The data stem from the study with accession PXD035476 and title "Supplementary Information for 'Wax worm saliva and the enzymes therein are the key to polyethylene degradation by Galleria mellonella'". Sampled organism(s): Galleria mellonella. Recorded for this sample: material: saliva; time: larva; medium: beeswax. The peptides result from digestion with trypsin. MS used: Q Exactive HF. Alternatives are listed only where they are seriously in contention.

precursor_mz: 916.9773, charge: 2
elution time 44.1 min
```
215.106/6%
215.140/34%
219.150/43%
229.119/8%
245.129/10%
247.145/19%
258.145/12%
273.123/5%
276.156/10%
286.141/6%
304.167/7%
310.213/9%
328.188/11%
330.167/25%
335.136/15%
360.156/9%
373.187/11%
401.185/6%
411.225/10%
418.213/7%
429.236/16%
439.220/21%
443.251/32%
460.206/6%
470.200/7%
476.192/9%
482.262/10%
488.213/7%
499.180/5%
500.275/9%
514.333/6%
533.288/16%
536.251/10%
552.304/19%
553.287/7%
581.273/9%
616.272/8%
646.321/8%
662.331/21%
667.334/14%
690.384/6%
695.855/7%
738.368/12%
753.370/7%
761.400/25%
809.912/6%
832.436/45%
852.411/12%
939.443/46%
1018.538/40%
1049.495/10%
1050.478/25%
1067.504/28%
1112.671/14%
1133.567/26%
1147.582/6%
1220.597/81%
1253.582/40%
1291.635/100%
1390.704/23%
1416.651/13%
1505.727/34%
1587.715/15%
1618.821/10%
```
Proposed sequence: ITIDVASDK[Carboxymethyl]AVEC[Carbamidomethyl]VVR, probability 0.75
Neutral mass: 1831.940 Da
Assignments:
mz,ion
215.14,b2
229.12,int(ID)
258.15,int(K[Carboxymethyl]A)
286.14,int(DVA)
310.21,b3-H2O
328.19,int(IDV)
330.17,int(TID)
429.24,int(TIDV)
443.25,b4
460.21,int(ASDK[Carboxymethyl])
533.29,y4
646.32,y11^2
662.33,y5
695.86,y12^2
753.37,y13^2
761.40,y6
809.91,y14^2
832.44,y7
1018.54,y8
1133.57,y9
1220.60,y10
1291.64,y11
1390.70,y12
1505.73,y13
1618.82,y14